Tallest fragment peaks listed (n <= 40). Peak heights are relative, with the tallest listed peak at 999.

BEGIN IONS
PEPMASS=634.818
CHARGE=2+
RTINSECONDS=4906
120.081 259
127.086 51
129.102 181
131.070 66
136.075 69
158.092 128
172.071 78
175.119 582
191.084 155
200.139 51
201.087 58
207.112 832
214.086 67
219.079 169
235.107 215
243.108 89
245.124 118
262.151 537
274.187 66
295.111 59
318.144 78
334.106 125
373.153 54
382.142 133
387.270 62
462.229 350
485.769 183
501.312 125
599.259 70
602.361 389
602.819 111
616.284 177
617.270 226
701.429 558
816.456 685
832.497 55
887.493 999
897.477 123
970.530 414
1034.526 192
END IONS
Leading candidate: SFM[Oxidation]ADVTNLVR
ID confidence: very strong, 99%
Intensity explained: 71% | Cleavages seen: 9 of 10 | Peptide ends: one end was not made by the enzyme | Order taken from the database: S1-F2
Marked peaks: 175.119 is y(1) | 274.187 is y(2) | 387.270 is y(3) | 501.312 is y(4) | 602.361 is y(5) | 701.429 is y(6) | 816.456 is y(7) | 887.493 is y(8) | 1034.526 is y(9) | 235.107 is b(2) | 382.142 is b(3) | 158.092 is y(1)-NH3 | 970.530 is y(9)-CH4SO | 318.144 is b(3)-CH4SO | 207.112 is a(2) | 602.819 is precursor-CH4SO²⁺ | 191.084 is M[Oxidation]A-CO internal | 219.079 is M[Oxidation]A internal | 295.111 is FM[Oxidation] internal | 334.106 is M[Oxidation]AD internal | 120.081 is immonium F

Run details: The sample derives from Marchantia polymorpha. Protein cleavage by trypsin. Spectra from Orbitrap Exploris 480, fragmentation method HCD.